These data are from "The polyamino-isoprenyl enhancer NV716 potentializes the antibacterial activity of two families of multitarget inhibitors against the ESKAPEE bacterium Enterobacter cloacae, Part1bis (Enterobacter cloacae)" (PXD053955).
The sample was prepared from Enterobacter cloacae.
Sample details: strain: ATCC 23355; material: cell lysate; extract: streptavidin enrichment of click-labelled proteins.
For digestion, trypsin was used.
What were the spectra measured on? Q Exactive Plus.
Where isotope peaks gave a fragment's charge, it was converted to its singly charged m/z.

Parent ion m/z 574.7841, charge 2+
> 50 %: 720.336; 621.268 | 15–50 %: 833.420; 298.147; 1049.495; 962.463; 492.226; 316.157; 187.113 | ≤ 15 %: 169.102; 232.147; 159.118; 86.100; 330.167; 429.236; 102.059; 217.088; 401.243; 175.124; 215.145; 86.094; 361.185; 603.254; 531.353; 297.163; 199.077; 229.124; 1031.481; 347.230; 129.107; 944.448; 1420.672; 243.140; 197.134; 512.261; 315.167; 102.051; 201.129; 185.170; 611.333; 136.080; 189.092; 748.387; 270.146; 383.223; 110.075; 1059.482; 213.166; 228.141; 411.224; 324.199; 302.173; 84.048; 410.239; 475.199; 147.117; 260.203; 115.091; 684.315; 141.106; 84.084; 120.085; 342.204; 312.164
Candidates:
- VSEIVEMEGR - 0.99
PTMs: none
Error: -0.6 ppm
Observed mass: 1147.554 Da
Order not fixed by the main ion series: E8-R10
Fragment matches: 330.167 -> internal SEI | 342.204 -> internal EIV | 361.185 -> y_3+ | 401.243 -> a_4+ | 411.224 -> b_4-H2O+ | 429.236 -> b_4+ | 475.199 -> y_4-NH3+ | 492.226 -> y_4+ | 603.254 -> y_5-H2O+ | 621.268 -> y_5+ | 720.336 -> y_6+ | 833.420 -> y_7+ | 944.448 -> y_8-H2O+ | 962.463 -> y_8+ | 1031.481 -> y_9-H2O+ | 1049.495 -> y_9+